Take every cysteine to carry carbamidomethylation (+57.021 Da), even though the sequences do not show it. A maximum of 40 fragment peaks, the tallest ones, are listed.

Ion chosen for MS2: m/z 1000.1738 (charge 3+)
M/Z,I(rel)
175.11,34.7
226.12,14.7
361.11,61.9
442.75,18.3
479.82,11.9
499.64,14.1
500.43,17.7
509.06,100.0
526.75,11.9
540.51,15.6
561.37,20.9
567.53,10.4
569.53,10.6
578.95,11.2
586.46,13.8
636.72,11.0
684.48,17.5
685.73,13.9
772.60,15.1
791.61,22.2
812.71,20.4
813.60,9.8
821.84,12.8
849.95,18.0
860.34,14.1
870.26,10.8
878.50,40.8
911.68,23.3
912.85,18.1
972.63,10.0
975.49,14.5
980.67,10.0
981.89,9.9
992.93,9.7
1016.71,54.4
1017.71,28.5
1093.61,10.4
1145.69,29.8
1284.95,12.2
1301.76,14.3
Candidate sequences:
#1 SLRVLDGAVCVLDGNQGVEPQTETVWR	0.90
Calculated mass: 2997.4978 Da
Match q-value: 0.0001
From protein: Elongation factor G (fusA, A9W4P8)
Protein's organism: Methylorubrum extorquens
Precursor neutral mass: 2997.500 Da
Identified fragments:
175.11: y1
361.11: y2
561.37: y4
791.61: y6
1016.71: y8
509.06: y8^2
1145.69: y9
1301.76: y11
772.60: y13^2
569.53: b5
684.48: b6
812.71: b8
911.68: b9
813.60: b8 isotope
1017.71: y8 isotope

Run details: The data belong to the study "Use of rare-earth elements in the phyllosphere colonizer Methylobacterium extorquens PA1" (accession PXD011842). In terms of species, the sample is from Methylorubrum extorquens PA1. Sample conditions: strain: PA1; material: bacterial cells. Proteolysis was carried out with trypsin. Precursors were fragmented using HCD; instrument: Orbitrap Fusion. Fragment m/z values are accurate only to about 0.5.